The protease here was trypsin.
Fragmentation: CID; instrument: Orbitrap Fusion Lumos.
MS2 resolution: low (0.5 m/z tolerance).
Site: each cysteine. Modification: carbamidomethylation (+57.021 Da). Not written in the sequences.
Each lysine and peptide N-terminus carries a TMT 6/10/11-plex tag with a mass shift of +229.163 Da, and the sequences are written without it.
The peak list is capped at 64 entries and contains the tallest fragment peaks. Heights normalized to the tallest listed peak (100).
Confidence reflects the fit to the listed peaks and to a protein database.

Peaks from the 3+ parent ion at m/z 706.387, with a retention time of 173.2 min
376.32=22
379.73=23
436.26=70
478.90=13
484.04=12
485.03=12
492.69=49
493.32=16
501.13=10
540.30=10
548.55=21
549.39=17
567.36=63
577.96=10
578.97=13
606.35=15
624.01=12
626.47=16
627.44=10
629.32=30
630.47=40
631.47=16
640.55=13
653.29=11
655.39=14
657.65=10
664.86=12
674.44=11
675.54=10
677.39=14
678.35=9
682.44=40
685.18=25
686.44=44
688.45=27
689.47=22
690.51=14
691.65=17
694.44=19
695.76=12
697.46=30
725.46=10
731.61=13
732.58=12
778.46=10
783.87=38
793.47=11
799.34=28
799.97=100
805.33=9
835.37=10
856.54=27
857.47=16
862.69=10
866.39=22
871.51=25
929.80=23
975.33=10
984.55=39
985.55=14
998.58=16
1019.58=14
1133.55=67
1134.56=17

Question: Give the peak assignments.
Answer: 379.73 = b_4²⁺ | 436.26 = b_5²⁺ | 492.69 = b_6²⁺ | 567.36 = y_10²⁺ | 624.01 = y_11²⁺ | 626.47 = b_9²⁺ | 629.32 = b_3 | 866.39 = y_7 | 871.51 = b_5 | 984.55 = b_6 | 985.55 = b_6 iso1 | 1133.55 = y_10 | 1134.56 = y_10 iso1

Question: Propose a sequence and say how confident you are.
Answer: YVHELIPAVMTCIVSR - 98%